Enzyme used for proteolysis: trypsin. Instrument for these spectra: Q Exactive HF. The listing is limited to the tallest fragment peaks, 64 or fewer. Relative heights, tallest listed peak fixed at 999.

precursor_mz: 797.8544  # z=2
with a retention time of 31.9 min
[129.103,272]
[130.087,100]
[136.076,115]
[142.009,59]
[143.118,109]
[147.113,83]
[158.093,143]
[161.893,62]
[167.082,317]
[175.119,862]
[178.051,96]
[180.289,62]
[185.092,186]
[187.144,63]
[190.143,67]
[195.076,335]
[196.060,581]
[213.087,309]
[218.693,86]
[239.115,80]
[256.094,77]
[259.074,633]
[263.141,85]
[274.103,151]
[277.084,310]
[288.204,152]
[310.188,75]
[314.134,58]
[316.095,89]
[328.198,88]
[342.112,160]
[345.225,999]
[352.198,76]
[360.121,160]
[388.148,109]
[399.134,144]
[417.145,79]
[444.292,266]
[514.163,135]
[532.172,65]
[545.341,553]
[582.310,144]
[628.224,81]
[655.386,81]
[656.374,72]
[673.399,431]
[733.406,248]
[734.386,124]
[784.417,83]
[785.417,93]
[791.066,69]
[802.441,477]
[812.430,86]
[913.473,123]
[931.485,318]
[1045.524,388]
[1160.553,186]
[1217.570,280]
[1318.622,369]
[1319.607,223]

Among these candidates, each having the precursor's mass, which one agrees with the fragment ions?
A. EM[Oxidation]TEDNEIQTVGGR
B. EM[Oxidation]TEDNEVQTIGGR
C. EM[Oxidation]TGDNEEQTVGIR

Option C. In terms of matched b and y ions, the counts are 4 for A, 4 for B and 13 for C.

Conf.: near certain
Marked peaks:
y1-NH3+: 158.093
y1+: 175.119
b2-CH4SO+: 213.087
int. TGD-H2O: 256.094
b2-H2O+: 259.074
int. TGD: 274.103
b2+: 277.084
y2+: 288.204
b3-CH4SO+: 314.134
y3-NH3+: 328.198
y3+: 345.225
b3-H2O+: 360.121
int. TGDN: 388.148
b4-H2O+: 417.145
y4+: 444.292
b5-H2O+: 532.172
y5+: 545.341
y6-H2O+: 655.386
y6-NH3+: 656.374
y6+: 673.399
y7-NH3+: 785.417
y7+: 802.441
y8-H2O+: 913.473
y8+: 931.485
y9+: 1045.524
y10+: 1160.553
y11+: 1217.570
y12+: 1318.622